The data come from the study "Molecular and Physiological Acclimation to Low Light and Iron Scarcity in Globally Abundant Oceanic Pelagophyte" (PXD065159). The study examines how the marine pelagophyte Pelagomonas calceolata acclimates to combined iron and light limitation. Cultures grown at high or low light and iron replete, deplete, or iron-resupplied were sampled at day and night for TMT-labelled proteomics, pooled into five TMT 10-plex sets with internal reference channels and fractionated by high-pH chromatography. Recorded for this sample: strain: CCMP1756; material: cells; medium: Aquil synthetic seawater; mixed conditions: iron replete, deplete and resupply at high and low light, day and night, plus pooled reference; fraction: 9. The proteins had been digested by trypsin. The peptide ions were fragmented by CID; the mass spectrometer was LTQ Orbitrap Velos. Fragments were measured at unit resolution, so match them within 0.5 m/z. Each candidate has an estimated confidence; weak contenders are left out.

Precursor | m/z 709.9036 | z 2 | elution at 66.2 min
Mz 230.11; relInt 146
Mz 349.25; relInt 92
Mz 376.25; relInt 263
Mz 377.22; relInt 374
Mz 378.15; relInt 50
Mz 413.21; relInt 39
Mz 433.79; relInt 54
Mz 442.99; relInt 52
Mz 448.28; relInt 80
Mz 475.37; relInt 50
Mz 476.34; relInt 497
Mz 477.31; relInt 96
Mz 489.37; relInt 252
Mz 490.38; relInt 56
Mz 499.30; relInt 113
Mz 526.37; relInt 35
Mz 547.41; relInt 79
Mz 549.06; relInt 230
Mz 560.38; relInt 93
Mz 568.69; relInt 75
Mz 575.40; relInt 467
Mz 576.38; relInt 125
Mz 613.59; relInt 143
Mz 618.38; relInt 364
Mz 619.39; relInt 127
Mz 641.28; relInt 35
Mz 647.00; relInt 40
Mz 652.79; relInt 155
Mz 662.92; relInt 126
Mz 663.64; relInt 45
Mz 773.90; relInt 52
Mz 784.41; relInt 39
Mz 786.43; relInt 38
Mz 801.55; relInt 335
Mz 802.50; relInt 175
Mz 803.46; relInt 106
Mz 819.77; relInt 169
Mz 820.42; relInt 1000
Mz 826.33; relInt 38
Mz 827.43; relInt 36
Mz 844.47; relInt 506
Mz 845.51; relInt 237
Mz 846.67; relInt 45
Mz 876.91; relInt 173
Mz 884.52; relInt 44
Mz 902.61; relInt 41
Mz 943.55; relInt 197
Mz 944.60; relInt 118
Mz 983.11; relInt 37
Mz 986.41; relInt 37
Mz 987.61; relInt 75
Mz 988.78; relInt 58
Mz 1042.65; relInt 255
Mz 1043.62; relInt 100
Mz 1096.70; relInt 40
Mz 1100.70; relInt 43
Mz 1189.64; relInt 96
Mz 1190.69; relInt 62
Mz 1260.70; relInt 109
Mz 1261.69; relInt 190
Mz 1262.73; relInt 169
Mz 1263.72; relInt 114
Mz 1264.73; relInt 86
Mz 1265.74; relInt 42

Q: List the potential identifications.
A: [+229.1629]-FVVPEWISGR, probability 99%

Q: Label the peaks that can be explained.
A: 349.25 -> a1+, 377.22 -> b1+, 378.15 -> b1+ 13C, 448.28 -> a2+, 476.34 -> b2+, 477.31 -> b2+ 13C, 547.41 -> a3+, 575.40 -> b3+, 576.38 -> b3+ 13C, 618.38 -> y5+, 619.39 -> y5+ 13C, 801.55 -> b5+, 802.50 -> b5+ 13C, 844.47 -> y7+, 845.51 -> y7+ 13C, 943.55 -> y8+, 944.60 -> y8+ 13C, 987.61 -> b6+, 988.78 -> b6+ 13C, 1042.65 -> y9+, 1043.62 -> y9+ 13C, 1100.70 -> b7+

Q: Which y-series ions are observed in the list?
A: y5, y7, y8 and y9.